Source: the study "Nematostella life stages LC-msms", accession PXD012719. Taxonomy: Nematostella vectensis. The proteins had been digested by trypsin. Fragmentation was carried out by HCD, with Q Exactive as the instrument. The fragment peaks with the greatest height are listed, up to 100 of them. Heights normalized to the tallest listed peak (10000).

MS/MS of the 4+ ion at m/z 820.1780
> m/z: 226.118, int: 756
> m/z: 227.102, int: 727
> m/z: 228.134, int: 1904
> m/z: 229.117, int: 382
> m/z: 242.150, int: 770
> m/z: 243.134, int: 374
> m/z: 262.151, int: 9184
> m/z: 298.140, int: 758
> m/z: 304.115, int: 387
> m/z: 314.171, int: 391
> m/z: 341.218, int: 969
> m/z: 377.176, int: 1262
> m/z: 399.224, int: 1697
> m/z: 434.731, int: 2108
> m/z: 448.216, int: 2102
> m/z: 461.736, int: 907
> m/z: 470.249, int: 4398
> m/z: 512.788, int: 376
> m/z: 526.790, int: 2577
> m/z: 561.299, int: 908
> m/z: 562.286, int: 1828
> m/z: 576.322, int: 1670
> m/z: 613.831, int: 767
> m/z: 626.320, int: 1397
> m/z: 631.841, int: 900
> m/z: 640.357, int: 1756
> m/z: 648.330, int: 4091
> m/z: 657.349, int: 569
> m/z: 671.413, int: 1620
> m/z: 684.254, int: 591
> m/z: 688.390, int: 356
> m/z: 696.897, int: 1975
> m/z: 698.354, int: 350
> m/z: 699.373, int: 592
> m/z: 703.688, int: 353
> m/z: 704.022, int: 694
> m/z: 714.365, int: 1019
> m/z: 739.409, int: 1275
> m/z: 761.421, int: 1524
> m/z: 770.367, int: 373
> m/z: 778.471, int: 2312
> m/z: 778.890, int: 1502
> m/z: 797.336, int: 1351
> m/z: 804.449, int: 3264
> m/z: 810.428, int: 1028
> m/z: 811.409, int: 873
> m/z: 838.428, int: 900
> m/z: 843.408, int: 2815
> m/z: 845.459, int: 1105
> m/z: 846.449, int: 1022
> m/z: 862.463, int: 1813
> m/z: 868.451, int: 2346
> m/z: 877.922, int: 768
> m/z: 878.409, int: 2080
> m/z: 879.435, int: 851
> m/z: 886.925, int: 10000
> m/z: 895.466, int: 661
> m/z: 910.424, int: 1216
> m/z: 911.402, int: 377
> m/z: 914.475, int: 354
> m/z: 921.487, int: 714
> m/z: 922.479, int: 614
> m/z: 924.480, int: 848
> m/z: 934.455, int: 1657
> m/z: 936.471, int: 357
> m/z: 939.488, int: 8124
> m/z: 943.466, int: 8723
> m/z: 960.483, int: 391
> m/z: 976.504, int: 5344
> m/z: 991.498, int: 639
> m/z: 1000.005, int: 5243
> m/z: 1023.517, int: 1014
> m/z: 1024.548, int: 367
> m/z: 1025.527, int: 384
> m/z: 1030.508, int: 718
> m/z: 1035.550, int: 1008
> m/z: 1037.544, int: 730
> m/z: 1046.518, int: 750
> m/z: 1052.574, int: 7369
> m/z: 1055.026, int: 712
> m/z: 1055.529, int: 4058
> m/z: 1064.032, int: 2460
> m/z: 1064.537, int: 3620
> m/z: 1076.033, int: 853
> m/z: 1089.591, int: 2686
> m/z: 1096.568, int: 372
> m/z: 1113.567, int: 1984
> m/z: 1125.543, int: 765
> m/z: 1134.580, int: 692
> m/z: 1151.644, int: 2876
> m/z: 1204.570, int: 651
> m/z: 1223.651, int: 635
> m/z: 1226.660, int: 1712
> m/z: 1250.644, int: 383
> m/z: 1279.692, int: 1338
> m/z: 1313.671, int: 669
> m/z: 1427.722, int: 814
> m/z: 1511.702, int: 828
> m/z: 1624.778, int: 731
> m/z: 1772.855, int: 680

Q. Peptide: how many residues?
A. 30 residues.

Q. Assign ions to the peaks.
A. y16++ (886.93), y2 (262.15), y17++ (943.47), b9 (939.49), b10 (1052.57), y9 (976.50), y18++ (1000.01), b9++ (470.25), y6 (648.33), y19-NH3++ (1055.53), y19++ M+1 (1064.54), b11 (1151.64), y15++ (843.41), y10 (1089.59), b10++ (526.79), y19++ (1064.03), b8 (868.45), b8++ (434.73), y4 (448.22), y16-NH3++ (878.41), y20++ (1113.57), b13++ (696.90), int. VQ (228.13), y8 (862.46), b12++ (640.36), y11 (1226.66), b11++ (576.32), y17-H2O++ (934.46), y7 (761.42), y14++ (778.89), b6 (626.32), b12 (1279.69), b7 (739.41), y3 (377.18), y13++ (714.37), b10-NH3 (1035.55), int. LVQ (341.22), y5 (561.30), b9-NH3++ (461.74), b12-NH3++ (631.84), y13 (1427.72), int. QL (242.15), y16-H2O++ (877.92), y11++ (613.83), b2-NH3 (226.12), b9-H2O (921.49), y19-H2O++ (1055.03), y16 (1772.86), y12 (1313.67), y18-NH3++ (991.50), y12++ (657.35), int. LEA (314.17), b23-NH3++ (1250.64), int. LE (243.13), y14-NH3++ (770.37), b13-NH3++ (688.39)

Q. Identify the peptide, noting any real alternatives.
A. KNPNATLEALVQLISEENSHINTLSIADSR - 0.99

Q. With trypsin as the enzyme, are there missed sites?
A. The chain stayed uncut after K1, which makes 1.

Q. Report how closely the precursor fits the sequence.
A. From the calculated m/z, 820.1810, an error of -3.7 ppm follows.